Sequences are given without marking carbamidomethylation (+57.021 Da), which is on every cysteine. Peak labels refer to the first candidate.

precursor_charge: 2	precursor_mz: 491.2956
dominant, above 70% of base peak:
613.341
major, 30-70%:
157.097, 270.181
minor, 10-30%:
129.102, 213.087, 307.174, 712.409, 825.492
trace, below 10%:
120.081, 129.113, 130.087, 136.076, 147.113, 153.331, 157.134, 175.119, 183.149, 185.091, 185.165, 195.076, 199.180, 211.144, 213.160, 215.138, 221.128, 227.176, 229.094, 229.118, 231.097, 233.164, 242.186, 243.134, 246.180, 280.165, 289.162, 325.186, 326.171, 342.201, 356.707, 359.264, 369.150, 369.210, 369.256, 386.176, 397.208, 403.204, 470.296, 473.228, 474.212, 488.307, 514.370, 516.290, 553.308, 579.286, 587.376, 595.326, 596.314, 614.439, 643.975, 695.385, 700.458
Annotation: 175.119 is y1; 289.162 is y2; 403.204 is y3; 516.290 is y4; 613.341 is y5; 307.174 is y5^2+; 712.409 is y6; 356.707 is y6^2+; 825.492 is y7; 157.097 is b1; 270.181 is b2; 386.176 is y3-17; 596.314 is y5-17; 695.385 is y6-17; 129.102 is a1; 242.186 is a2; 183.149 is internal-PL-28; 185.165 is internal-IV-28; 211.144 is internal-PL; 213.160 is internal-IV; 229.094 is internal-NN; 325.186 is internal-PLN; 129.113 is immonium R
Peptide call: [+43.0058]-IIVPLNNR
Probability: 0.90
Modified residues: carbamylation on the N-terminus; Molecular formula: C43H76N14O12; Theoretical neutral mass: 980.5767 Da; Explained intensity: 75%; Neutral mass: 980.577 Da; Order not fixed by the main ion series: none

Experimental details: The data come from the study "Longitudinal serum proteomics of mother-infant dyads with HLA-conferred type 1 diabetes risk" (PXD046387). The sample is from Homo sapiens. Digestion of the proteins employed trypsin. Instrument: Q Exactive HF (fragmentation by HCD).